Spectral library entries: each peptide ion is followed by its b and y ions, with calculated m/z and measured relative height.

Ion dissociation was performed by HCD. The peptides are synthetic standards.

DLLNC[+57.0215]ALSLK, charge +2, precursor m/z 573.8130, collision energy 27
#1 1031.592 (1) y9
#2 918.508 (73) y8
#3 805.424 (100) y7
#4 800.397 (4) b7
#5 691.381 (34) y6
#6 687.313 (2) b6
#7 616.276 (2) b5
#8 531.350 (12) y5
#9 516.299 (5) y9^2+
#10 459.758 (34) y8^2+
#11 456.245 (4) b4
#12 403.215 (5) y7^2+
#13 347.229 (22) y3
#14 342.202 (9) b3
#15 260.197 (6) y2
#16 229.118 (46) b2
#17 147.113 (9) y1

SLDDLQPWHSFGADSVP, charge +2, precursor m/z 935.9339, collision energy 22
#1 1755.797 (8) b16
#2 1656.729 (5) b15
#3 1327.607 (3) y12
#4 1326.611 (6) b11
#5 1199.548 (16) y11
#6 878.402 (100) b16^2+
#7 828.868 (67) b15^2+
#8 785.352 (18) b14^2+
#9 727.839 (5) b13^2+
#10 672.320 (29) b6
#11 544.261 (10) b5
#12 431.177 (8) b4
#13 215.139 (7) y2
#14 116.071 (18) y1

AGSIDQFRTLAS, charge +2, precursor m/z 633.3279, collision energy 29
#1 1194.611 (3) y11
#2 1137.590 (4) y10
#3 1089.569 (17) b10
#4 1050.558 (14) y9
#5 976.485 (16) b9
#6 937.474 (100) y8
#7 875.437 (14) b8
#8 822.447 (32) y7
#9 694.388 (32) y6
#10 580.807 (4) b11^2+
#11 569.299 (8) y10^2+
#12 547.320 (23) y5
#13 545.288 (8) b10^2+
#14 525.783 (3) y9^2+
#15 488.746 (11) b9^2+
#16 444.209 (8) b5
#17 391.219 (2) y4
#18 329.182 (6) b4
#19 216.098 (27) b3
#20 177.087 (19) y2
#21 129.066 (15) b2
#22 106.050 (6) y1

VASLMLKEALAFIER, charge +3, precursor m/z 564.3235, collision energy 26
#1 1127.649 (4) b11
#2 1076.610 (2) y9
#3 1056.612 (5) b10
#4 948.515 (6) y8
#5 943.528 (15) b9
#6 872.491 (3) b8
#7 819.472 (4) y7
#8 796.447 (37) y14^2+
#9 760.929 (100) y13^2+
#10 748.435 (10) y6
#11 717.413 (12) y12^2+
#12 660.871 (22) y11^2+
#13 635.351 (39) y5
#14 615.353 (4) b6
#15 595.351 (9) y10^2+
#16 564.314 (45) y4
#17 538.809 (6) y9^2+
#18 528.810 (2) b10^2+
#19 502.269 (3) b5
#20 472.268 (6) b9^2+
#21 436.749 (2) b8^2+
#22 417.246 (18) y3
#23 374.721 (2) y6^2+
#24 371.229 (2) b4
#25 318.179 (5) y5^2+
#26 304.162 (6) y2
#27 282.661 (8) y4^2+
#28 258.145 (6) b3
#29 175.119 (3) y1
#30 171.113 (27) b2

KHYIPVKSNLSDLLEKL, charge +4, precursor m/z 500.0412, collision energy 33
#1 869.480 (11) b15^2+
#2 817.467 (9) y7
#3 748.417 (5) b13^2+
#4 738.430 (9) b6
#5 730.435 (25) y6
#6 728.424 (7) y13^2+
#7 691.875 (36) b12^2+
#8 630.364 (5) y11^2+
#9 615.408 (16) y5
#10 590.846 (18) b10^2+
#11 542.309 (58) b4
#12 534.303 (31) b9^2+
#13 502.324 (62) y4
#14 499.280 (4) b13^3+
#15 429.224 (42) b3
#16 389.239 (45) y3
#17 320.184 (7) b5^2+
#18 308.207 (9) y5^2+
#19 271.658 (9) b4^2+
#20 266.161 (25) b2
#21 260.197 (67) y2
#22 251.665 (9) y4^2+
#23 215.116 (4) b3^2+
#24 132.102 (100) y1

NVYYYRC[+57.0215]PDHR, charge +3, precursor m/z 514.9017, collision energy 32
#1 714.828 (4) y10^2+
#2 684.288 (3) y5
#3 665.293 (81) y9^2+
#4 583.762 (33) y8^2+
#5 524.258 (3) y4
#6 502.230 (13) y7^2+
#7 420.698 (2) y6^2+
#8 377.182 (3) b3
#9 312.178 (100) y2
#10 214.119 (15) b2
#11 175.119 (18) y1

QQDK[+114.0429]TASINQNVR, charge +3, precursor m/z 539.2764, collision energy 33
#1 1002.533 (5) y9
#2 901.485 (10) y8
#3 873.406 (2) b7
#4 830.448 (34) y7
#5 786.374 (1) b6
#6 743.416 (20) y6
#7 630.332 (100) y5
#8 614.289 (4) b4
#9 516.289 (26) y4
#10 437.207 (1) b7^2+
#11 388.230 (14) y3
#12 372.212 (2) y6^2+
#13 372.151 (3) b3
#14 358.172 (3) b5^2+
#15 315.670 (4) y5^2+
#16 274.187 (4) y2
#17 257.124 (1) b2
#18 175.119 (9) y1

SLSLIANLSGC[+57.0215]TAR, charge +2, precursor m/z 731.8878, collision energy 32
#1 1262.652 (12) y12
#2 1175.620 (7) y11
#3 1062.536 (41) y10
#4 949.452 (100) y9
#5 878.415 (45) y8
#6 812.488 (2) b8
#7 764.372 (18) y7
#8 651.288 (43) y6
#9 585.361 (1) b6
#10 564.256 (18) y5
#11 514.324 (4) b5
#12 401.239 (14) b4
#13 347.204 (3) y3
#14 288.155 (24) b3
#15 246.156 (2) y2
#16 201.123 (28) b2
#17 175.119 (5) y1

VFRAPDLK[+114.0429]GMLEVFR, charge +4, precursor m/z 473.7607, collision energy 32
#1 1041.584 (5) b8
#2 851.444 (56) y7
#3 799.446 (22) b7
#4 794.423 (10) y6
#5 686.362 (41) b6
#6 663.382 (44) y5
#7 615.327 (6) b10^2+
#8 571.335 (3) b5
#9 550.298 (100) y4
#10 549.806 (6) b9^2+
#11 547.295 (5) y8^2+
#12 521.296 (4) b8^2+
#13 474.282 (61) b4
#14 421.256 (72) y3
#15 403.245 (10) b3
#16 400.227 (4) b7^2+
#17 343.685 (5) b6^2+
#18 332.195 (4) y5^2+
#19 322.187 (44) y2
#20 247.144 (5) b2
#21 202.126 (4) b3^2+
#22 175.119 (25) y1